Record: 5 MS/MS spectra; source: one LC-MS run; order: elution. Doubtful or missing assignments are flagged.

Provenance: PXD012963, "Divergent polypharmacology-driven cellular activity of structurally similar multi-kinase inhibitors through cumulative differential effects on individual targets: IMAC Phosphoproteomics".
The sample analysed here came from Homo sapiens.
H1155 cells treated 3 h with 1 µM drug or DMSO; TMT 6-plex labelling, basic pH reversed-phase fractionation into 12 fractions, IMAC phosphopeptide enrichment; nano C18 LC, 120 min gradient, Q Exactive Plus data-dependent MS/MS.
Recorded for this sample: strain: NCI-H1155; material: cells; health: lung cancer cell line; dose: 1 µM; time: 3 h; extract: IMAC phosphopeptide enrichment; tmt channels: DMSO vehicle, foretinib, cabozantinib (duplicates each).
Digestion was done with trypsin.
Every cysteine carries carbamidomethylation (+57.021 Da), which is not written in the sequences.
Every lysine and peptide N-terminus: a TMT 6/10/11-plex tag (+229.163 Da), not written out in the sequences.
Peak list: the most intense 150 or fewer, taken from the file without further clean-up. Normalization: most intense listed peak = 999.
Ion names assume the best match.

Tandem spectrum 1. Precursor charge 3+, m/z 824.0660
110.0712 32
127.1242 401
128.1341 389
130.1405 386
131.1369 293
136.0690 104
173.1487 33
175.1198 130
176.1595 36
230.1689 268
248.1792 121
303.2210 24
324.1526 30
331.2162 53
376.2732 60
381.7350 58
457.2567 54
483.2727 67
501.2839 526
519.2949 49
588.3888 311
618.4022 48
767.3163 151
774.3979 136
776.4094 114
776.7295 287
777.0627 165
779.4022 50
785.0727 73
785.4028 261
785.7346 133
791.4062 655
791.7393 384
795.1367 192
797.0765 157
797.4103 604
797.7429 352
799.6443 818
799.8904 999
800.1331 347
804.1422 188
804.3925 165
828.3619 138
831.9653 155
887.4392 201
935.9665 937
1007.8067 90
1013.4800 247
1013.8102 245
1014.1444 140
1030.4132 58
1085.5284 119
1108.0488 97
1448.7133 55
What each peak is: 175.12 y1; 381.74 y4^2+; 1448.71 y10; 774.40 y11^2+; 887.44 y13^2+; 935.97 y14^2+; 331.22 b1; 501.28 b3-H3PO4; 303.22 a1; 324.15 internal-PPE; 230.17 intact tag; 127.12 tag reporter; 128.13 tag reporter; 130.14 tag reporter; 131.14 tag reporter
Call: TTS(ph)PPEVSGYSYEKTER via the M+1 peak (moderate, 80%); TT(ph)SPPEVSGYSYEKTER via the M+1 peak (very low, 5%)

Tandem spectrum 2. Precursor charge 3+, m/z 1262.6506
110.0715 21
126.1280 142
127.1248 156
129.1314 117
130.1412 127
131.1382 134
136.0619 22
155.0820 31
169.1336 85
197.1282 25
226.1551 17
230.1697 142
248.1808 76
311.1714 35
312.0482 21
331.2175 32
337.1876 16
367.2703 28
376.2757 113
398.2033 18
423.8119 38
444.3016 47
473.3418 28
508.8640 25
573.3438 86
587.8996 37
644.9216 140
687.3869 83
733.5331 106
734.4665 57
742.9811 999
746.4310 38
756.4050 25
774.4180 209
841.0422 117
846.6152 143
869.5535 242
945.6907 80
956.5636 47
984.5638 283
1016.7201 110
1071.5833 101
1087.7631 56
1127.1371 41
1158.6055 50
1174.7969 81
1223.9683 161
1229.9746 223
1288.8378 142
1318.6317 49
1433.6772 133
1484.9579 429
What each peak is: 376.28 y1; 733.53 y2; 367.27 y2^2+; 846.62 y3; 423.81 y3^2+; 945.69 y4; 473.34 y4^2+; 1016.72 y5; 508.86 y5^2+; 1087.76 y6; 1174.80 y7; 587.90 y7^2+; 1288.84 y8; 644.92 y8^2+; 1484.96 y10; 742.98 y10^2+; 841.04 y12^2+; 869.55 y13^2+; 331.22 b1; 444.30 b2; 573.34 b3; 687.39 b4; 774.42 b5; 984.56 b7; 1071.58 b8; 1433.68 b11; 734.47 y10-NH3^2+; 1127.14 y18-H3PO4^2+; 756.41 b5-H2O; 956.56 a7; 155.08 internal-GP; 169.13 internal-PV-CO; 197.13 internal-PV; 311.17 internal-PVN; 398.20 internal-PVNS; 230.17 intact tag; 126.13 tag reporter; 127.12 tag reporter; 129.13 tag reporter; 130.14 tag reporter; 131.14 tag reporter
Call: TLENSPISSCDTS(ph)DTEGPVPVNSAAVLKK via the M+2 peak (moderate, 70%); TLENSPISSCDTSDT(ph)EGPVPVNSAAVLKK via the M+2 peak (very low, 15%); TLENSPISSCDT(ph)SDTEGPVPVNSAAVLKK via the M+2 peak (very low, 10%)

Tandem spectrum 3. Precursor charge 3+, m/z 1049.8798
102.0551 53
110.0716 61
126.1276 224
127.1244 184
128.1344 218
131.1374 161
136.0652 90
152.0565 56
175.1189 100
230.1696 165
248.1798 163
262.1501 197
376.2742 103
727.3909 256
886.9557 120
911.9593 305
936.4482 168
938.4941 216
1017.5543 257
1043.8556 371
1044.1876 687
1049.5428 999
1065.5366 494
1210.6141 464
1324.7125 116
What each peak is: 175.12 y1; 262.15 y2; 1017.55 y9; 911.96 y15^2+; 1210.61 y20^2+; 727.39 b4; 1324.71 b9; 886.96 b12^2+; 1065.54 b15^2+; 1043.86 precursor-NH3^3+; 1049.54 precursor^3+; 102.06 Imm-E; 230.17 intact tag; 126.13 tag reporter; 127.12 tag reporter; 128.13 tag reporter; 131.14 tag reporter; 1044.19 precursor-NH3^3+ isotope
Call: ERPDLQLQDRYEEIDLETGILESR via the M+1 peak (high, 90%)

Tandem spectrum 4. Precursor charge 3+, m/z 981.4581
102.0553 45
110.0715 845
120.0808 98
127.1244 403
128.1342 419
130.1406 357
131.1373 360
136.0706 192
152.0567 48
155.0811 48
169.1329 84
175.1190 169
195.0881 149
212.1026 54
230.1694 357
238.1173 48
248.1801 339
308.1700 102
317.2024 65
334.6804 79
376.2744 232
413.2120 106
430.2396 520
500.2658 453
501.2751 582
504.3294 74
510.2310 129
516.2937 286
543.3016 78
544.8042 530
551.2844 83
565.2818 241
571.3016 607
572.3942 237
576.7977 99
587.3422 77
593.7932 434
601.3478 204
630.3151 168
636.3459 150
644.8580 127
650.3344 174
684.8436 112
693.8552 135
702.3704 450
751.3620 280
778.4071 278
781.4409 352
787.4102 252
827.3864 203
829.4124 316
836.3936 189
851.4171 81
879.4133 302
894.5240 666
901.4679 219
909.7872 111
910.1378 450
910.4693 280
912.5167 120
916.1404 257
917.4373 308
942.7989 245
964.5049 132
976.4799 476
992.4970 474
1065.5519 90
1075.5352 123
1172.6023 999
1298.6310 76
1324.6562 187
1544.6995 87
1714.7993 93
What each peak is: 175.12 y1; 430.24 y4; 501.28 y5; 630.32 y6; 829.41 y8; 976.48 y9; 1172.60 y11; 317.20 b1; 879.41 b6; 992.50 b7; 565.28 b8^2+; 593.79 b9^2+; 650.33 b10^2+; 693.86 b11^2+; 751.36 b12^2+; 413.21 y4-NH3; 500.27 b3-H3PO4; 571.30 b4-H3PO4; 781.44 b6-H3PO4; 894.52 b7-H3PO4; 516.29 b8-H3PO4^2+; 544.80 b9-H3PO4^2+; 601.35 b10-H3PO4^2+; 644.86 b11-H3PO4^2+; 684.84 b11-H2O^2+; 702.37 b12-H3PO4^2+; 836.39 b14-H3PO4^2+; 851.42 a6; 964.50 a7; 195.09 internal-HG; 308.17 internal-IHG; 102.06 Imm-E; 110.07 Imm-H; 120.08 Imm-F; 230.17 intact tag; 127.12 tag reporter; 128.13 tag reporter; 130.14 tag reporter; 131.14 tag reporter
Call: SNS(ph)APLIHGLSDTS(ph)PVFQAEAPSAR via the M+1 peak (moderate, 80%); S(ph)NSAPLIHGLSDTS(ph)PVFQAEAPSAR via the M+1 peak (very low, 10%)

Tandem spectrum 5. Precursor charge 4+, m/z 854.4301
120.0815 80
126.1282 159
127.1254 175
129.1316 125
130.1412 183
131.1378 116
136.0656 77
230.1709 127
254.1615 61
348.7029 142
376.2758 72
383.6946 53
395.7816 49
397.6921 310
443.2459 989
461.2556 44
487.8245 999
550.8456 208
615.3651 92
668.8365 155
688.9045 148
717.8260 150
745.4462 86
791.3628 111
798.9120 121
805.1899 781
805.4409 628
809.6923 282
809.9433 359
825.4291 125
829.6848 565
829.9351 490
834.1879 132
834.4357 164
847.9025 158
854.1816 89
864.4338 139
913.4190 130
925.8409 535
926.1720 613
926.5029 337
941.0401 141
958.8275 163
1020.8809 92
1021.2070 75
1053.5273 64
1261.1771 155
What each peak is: 376.28 y1; 395.78 y3^2+; 487.82 y5^2+; 397.69 b5^2+; 717.83 b11^2+; 791.36 b12^2+; 847.90 b13^2+; 913.42 b14^2+; 550.85 y7-H3PO4^2+; 615.37 y8-H3PO4^2+; 688.90 y9-H3PO4^2+; 745.45 y10-H3PO4^2+; 941.04 y13-H3PO4^2+; 1261.18 y19-H3PO4^2+; 348.70 b5-H3PO4^2+; 668.84 b11-H3PO4^2+; 798.91 b13-H3PO4^2+; 864.43 b14-H3PO4^2+; 254.16 internal-PR; 120.08 Imm-F; 230.17 intact tag; 126.13 tag reporter; 127.13 tag reporter; 129.13 tag reporter; 130.14 tag reporter; 131.14 tag reporter
Call: SGS(ph)PRPTEPTDFLMLFEGS(ph)PSGKK via the M+2 peak (moderate, 80%); S(ph)GSPRPTEPTDFLMLFEGS(ph)PSGKK via the M+2 peak (very low, 10%)